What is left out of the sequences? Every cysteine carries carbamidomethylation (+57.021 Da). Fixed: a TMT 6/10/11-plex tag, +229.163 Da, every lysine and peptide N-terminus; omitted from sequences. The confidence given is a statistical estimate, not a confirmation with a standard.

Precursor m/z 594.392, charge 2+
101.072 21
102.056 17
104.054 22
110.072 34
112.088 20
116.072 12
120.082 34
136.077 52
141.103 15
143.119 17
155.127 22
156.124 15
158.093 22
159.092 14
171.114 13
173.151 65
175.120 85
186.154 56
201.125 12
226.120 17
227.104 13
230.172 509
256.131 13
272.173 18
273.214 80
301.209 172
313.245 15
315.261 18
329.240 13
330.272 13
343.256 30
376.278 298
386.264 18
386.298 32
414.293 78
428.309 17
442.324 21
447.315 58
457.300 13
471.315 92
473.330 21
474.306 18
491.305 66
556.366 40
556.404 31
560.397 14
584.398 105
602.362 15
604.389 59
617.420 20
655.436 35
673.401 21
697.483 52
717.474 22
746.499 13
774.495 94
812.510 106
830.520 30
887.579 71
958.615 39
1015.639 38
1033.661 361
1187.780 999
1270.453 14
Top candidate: ALGLIDK (0.99)
Share of listed intensity explained: 66%; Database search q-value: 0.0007
Ion assignments:
376.278	y1
491.305	y2
604.389	y3
717.474	y4
774.495	y5
887.579	y6
301.209	b1
414.293	b2
471.315	b3
584.398	b4
697.483	b5
812.510	b6
273.214	a1
386.298	a2
556.404	a4
1187.780	p
230.172	intact tag

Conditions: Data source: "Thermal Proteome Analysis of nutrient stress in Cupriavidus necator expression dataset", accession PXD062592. The sample material stems from Cupriavidus necator H16. Experimental condition: strain: H16; material: cells. The proteins were cleaved with trypsin. Mass spectrometer used: Q Exactive. Fragments with a clear isotope pattern were recalculated as singly charged ions.